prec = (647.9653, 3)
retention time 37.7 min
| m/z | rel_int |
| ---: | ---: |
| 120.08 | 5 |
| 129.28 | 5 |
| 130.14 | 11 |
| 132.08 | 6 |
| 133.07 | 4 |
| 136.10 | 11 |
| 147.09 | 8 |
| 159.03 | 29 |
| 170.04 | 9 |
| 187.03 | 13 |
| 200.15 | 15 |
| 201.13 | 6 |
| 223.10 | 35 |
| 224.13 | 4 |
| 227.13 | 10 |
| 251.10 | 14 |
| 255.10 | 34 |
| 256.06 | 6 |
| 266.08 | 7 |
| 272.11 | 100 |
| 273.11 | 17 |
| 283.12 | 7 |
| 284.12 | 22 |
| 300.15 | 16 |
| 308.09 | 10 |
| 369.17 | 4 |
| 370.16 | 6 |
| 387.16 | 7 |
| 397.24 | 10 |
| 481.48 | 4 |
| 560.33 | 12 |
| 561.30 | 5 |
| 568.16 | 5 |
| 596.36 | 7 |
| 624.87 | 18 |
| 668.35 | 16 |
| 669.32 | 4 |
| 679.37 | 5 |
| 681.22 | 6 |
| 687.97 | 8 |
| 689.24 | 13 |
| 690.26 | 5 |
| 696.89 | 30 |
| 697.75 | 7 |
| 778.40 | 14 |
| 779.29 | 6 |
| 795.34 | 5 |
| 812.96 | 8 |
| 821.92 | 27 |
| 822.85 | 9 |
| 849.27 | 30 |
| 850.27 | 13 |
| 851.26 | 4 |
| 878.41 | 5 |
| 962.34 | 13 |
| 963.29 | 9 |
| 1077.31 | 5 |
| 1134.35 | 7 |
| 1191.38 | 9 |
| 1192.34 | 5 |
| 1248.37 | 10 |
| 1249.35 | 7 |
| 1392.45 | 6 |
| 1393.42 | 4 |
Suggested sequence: WISYGSGGGDIC(cam)EYLHK [confident, 99%]
Matched intensity: 66%
Cleavages seen: 16 of 16
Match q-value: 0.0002
Source protein: Secretory phospholipase A2 receptor (PLA2R1, Q13018)
Measured neutral mass: 1940.874 Da
Annotation: y1 (147.09), y2 (284.12), y3 (397.24), y4 (560.33), y5 (689.24), y6 (849.27), y7 (962.34), y8 (1077.31), y9 (1134.35), y10 (1191.38), y10(2+) (596.36), y11 (1248.37), y11(2+) (624.87), y12(2+) (668.35), y13 (1392.45), y13(2+) (696.89), y14(2+) (778.40), y15(2+) (821.92), y16(2+) (878.41), b2 (300.15), b3 (387.16), y1-17 (130.14), y2-18 (266.08), y13-18(2+) (687.97), y15-18(2+) (812.96), b3-18 (369.17), a2 (272.11), imm(Y) (136.10), imm(W) (159.03), y4+i (561.30), y5+i (690.26), y6+i (850.27), y7+i (963.29), y10+i (1192.34), y11+i (1249.35), y13+i (1393.42)

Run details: organism=Homo sapiens. Sample details: material: frozen kidney biopsy tissue; extract: IgG co-immunoprecipitation (protein G beads). Digest: trypsin. Spectrometer: Orbitrap Fusion Lumos. Expect fragment mass errors of up to 0.5 m/z.